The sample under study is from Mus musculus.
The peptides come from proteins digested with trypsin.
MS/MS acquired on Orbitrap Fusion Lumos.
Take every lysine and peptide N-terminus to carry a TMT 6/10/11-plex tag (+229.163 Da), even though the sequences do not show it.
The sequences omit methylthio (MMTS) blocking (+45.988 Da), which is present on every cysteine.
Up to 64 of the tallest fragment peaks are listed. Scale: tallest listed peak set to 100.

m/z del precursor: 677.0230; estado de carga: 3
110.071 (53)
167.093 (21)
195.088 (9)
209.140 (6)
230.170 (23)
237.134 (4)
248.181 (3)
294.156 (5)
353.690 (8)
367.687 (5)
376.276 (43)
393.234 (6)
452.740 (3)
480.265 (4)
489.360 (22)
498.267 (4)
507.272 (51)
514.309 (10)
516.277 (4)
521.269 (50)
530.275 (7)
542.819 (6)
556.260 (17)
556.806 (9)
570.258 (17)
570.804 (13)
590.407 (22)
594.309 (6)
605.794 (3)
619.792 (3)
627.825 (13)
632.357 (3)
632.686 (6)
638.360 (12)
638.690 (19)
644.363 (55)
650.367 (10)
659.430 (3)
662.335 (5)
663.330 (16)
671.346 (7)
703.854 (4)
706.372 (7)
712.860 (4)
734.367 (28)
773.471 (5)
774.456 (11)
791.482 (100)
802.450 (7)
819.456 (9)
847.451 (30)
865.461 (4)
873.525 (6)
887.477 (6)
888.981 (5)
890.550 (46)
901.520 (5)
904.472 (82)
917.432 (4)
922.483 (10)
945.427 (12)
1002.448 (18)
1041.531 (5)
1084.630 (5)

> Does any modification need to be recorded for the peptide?
Yes, report phosphorylation on S4.

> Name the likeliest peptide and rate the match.
YSNS[Phospho]ALGHVNSTIK
Confidence: firm

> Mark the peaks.
y1	376.276
y2	489.360
y3	590.407
y5	791.482
y6	890.550
y7^2+	514.309
y8	1084.630
y8^2+	542.819
b1	393.234
b2	480.265
b3	594.309
b6	945.427
b7	1002.448
b8^2+	570.258
b9^2+	619.792
y4-18	659.430
y5-18	773.471
y5-17	774.456
y6-17	873.525
b4-98	663.330
b5-98	734.367
b6-98	847.451
b7-98	904.472
b8-98	1041.531
b8-98^2+	521.269
b9-98^2+	570.804
b10-98^2+	627.825
a6	917.432
p-98^3+	644.363
p-17^3+	671.346
GH-28 internal	167.093
GH internal	195.088
HV-28 internal	209.140
HV internal	237.134
GHV internal	294.156
imm(H)	110.071
tag ion	230.170

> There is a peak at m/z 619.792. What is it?
m/z 619.792: b9^2+, the first 9 residues (YSNSALGHV), charge 2+.